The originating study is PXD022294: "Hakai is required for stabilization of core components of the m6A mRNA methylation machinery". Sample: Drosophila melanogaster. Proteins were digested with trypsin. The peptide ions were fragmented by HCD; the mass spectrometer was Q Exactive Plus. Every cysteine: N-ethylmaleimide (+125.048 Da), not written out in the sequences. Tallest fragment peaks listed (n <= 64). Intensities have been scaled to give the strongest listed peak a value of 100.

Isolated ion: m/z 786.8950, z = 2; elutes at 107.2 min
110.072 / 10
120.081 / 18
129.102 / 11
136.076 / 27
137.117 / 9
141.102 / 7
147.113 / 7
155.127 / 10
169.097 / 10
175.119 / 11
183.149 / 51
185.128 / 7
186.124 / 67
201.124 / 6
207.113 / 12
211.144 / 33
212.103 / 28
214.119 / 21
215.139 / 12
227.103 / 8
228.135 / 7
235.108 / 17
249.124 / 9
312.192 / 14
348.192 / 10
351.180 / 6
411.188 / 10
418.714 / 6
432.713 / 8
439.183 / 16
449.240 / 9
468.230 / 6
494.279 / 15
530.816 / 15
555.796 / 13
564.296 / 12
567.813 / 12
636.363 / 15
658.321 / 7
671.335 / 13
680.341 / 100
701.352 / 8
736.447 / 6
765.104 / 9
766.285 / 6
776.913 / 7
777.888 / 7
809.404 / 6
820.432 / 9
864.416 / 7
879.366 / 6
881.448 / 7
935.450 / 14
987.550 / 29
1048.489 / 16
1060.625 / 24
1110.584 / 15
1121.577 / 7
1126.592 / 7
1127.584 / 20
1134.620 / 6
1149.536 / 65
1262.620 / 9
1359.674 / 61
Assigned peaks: 175.12 [y1 +R]; 820.43 [y6]; 1048.49 [y7 +C]; 1149.54 [y8 +T]; 1262.62 [y9 +I]; 1359.67 [y10 +P]; 680.34 [y10^2]; 214.12 [b2 +NV]; 671.34 [y10-H2O^2]; 186.12 [a2]; 777.89 [prec-H2O^2]; 312.19 [int(PIT)]
Interpretation: NVPITCTW[+15.9949]QTLR [0.70]
Measured neutral mass: 1571.775 Da